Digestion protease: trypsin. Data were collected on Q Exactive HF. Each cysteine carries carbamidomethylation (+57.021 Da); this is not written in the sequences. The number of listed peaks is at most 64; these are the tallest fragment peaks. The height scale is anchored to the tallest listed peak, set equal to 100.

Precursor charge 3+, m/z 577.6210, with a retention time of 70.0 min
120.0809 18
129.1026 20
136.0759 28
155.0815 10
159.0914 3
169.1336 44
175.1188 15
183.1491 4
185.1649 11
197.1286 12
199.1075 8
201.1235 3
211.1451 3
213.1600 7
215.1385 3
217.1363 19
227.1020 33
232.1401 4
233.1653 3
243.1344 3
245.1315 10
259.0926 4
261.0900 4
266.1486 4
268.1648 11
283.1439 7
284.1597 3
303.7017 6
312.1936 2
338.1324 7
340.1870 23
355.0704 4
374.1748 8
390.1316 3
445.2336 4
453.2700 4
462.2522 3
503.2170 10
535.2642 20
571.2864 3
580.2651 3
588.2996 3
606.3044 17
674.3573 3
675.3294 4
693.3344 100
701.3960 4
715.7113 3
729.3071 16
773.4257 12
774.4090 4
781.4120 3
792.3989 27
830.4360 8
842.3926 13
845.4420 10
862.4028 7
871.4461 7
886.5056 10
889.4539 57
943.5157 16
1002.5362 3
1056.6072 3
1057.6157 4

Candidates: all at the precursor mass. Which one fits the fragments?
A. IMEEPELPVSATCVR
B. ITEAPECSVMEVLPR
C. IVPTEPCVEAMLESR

A, IMEEPELPVSATCVR.

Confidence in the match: confident
Peak identities:
- int. PV-CO, 169.1336
- y1, 175.1188
- int. LP-CO, 183.1491
- int. PV, 197.1286
- int. EP-CO, 199.1075
- int. LP, 211.1451
- int. EL-CO, 215.1385
- a2, 217.1363
- int. EP, 227.1020
- int. EL, 243.1344
- b2, 245.1315
- int. EE, 259.0926
- int. ME, 261.0900
- int. PVS-H2O, 266.1486
- int. PVS, 284.1597
- int. PEL, 340.1870
- b3, 374.1748
- int. MEE, 390.1316
- y8²⁺, 445.2336
- b4, 503.2170
- y4, 535.2642
- y5-H2O, 588.2996
- y5, 606.3044
- y6-H2O, 675.3294
- y6, 693.3344
- b6, 729.3071
- y7, 792.3989
- b7, 842.3926
- y8-H2O, 871.4461
- y8, 889.4539
- y9, 1002.5362